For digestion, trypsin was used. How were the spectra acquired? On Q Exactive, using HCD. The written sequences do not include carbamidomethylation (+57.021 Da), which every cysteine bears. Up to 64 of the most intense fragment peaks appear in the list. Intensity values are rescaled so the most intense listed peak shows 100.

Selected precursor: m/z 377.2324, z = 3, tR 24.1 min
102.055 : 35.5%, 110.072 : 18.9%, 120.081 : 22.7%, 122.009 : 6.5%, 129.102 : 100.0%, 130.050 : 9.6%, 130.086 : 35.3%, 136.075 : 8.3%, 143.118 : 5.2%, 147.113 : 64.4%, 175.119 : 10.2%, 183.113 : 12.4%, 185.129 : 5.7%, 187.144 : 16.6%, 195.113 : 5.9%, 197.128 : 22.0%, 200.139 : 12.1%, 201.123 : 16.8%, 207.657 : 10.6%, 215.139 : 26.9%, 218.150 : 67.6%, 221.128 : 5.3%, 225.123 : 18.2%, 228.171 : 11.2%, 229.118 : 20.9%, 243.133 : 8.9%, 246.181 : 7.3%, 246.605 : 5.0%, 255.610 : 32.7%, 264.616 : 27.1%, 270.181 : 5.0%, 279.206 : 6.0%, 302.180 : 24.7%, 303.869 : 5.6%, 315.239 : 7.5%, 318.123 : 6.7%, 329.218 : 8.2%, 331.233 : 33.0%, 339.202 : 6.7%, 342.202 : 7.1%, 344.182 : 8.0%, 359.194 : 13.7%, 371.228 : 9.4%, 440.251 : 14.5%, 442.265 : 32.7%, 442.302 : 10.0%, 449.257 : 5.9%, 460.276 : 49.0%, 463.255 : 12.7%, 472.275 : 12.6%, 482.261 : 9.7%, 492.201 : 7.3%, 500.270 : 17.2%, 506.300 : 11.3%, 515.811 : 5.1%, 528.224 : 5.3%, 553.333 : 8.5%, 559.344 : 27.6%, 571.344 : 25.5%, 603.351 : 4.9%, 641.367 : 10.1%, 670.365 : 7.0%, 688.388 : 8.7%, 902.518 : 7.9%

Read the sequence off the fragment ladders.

Given a precursor m/z of 377.2324 and a charge of 3+, the neutral mass equals 1128.675 Da.

y ladder as read from the C-terminus, with water plus a proton (19.018) as the base:
y1 147.113: +128.095 = K
y2 218.150: +71.037 = A
y3 331.233: +113.083 = L/I
y4 460.276: +129.043 = E
y5 559.344: +99.068 = V
y6 688.388: +129.044 = E
y8 902.518: +214.130 = possibly L/I + T
The gap from the last y ion to the whole peptide (MH+) is 227.16, which corresponds to possibly K + V

b series, N-terminal end first, starting from the mass of a proton (1.007):
b2 228.171: +227.164 = possibly K + V
b3 329.218: +101.047 = T
b4 442.302: +113.084 = L/I
b5 571.344: +129.042 = E

What the steps support is [227.164]TLEVELAK; they leave the rest open. L = Leu or Ile.

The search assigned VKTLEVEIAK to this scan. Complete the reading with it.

VK accounts for the 227.164 gap (calc. 227.163).
The whole peptide comes to 1128.675 Da, against 1128.675 measured.

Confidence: 99%
Explained peaks: y1-H2O (129.102), y2 (218.150), y1 (147.113), y4 (460.276), immonium E (102.055), y1-NH3 (130.086), y3 (331.233), y4-H2O (442.265), y5 (559.344), b5 (571.344), y2-NH3 (201.123), int KTLE (472.275), y2-H2O (200.139), b2 (228.171), b4 (442.302), p-H2O^3 (371.228), y6 (688.388), b5-H2O (553.333), b3 (329.218), int TLE (344.182), y8 (902.518), int LEV (342.202), y9^2 (515.811)